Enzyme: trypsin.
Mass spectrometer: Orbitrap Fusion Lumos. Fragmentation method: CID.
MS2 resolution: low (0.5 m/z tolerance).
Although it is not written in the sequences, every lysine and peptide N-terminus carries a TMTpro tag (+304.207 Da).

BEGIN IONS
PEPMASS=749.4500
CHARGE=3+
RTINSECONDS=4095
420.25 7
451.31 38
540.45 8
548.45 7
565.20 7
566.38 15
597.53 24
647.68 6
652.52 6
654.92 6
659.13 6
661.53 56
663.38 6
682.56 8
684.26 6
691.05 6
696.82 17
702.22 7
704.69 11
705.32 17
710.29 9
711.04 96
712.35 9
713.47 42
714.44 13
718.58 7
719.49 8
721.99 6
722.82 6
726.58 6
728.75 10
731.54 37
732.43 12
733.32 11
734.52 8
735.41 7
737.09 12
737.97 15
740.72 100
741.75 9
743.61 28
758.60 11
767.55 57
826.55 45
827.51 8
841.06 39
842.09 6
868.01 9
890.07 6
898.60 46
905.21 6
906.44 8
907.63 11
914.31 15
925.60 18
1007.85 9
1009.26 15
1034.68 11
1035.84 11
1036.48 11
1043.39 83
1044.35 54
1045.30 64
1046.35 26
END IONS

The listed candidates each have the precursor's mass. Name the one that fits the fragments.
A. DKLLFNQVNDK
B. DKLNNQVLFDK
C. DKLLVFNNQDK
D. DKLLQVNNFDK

DKLNNQVLFDK (B). Number of matched b and y ions: 8 for A, 14 for B, 8 for C and 10 for D.

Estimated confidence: 0.99
Annotation:
| m/z | ion |
|---|---|
| 420.25 | b1 |
| 451.31 | y1 |
| 540.45 | b4²⁺ |
| 548.45 | y2-H2O |
| 566.38 | y2 |
| 597.53 | b5²⁺ |
| 661.53 | b6²⁺ |
| 711.04 | b7²⁺ |
| 713.47 | y3 |
| 714.44 | y3 13C |
| 743.61 | precursor-H2O³⁺ |
| 758.60 | b8-H2O²⁺ |
| 767.55 | b8²⁺ |
| 826.55 | y4 |
| 827.51 | y4 13C |
| 841.06 | b9²⁺ |
| 898.60 | b10²⁺ |
| 907.63 | y5-H2O |
| 914.31 | y10²⁺ |
| 925.60 | y5 |